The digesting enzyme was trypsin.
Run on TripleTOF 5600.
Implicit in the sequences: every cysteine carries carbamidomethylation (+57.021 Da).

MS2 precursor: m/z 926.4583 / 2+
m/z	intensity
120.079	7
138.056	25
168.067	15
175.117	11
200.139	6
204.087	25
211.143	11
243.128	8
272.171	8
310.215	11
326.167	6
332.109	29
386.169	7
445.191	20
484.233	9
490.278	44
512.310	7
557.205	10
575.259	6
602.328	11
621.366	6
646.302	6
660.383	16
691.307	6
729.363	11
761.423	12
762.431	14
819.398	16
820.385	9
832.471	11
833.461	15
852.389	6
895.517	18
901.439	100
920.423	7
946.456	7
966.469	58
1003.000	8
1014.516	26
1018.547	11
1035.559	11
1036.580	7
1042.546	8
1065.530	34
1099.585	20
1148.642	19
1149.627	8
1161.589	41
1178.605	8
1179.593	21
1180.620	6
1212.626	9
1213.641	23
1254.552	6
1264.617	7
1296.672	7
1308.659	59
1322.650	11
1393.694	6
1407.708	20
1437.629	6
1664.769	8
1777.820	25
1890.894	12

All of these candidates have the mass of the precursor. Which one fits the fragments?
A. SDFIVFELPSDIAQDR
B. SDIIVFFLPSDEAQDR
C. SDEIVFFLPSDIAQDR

C, SDEIVFFLPSDIAQDR.

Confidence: 99%
Peak annotations:
901.439  y8
1308.659  y11
1161.589  y10
332.109  b3
1014.516  y9
445.191  b4
1407.708  y12
602.328  y5
175.117  y1
820.385  b7-H2O
120.079  imm. F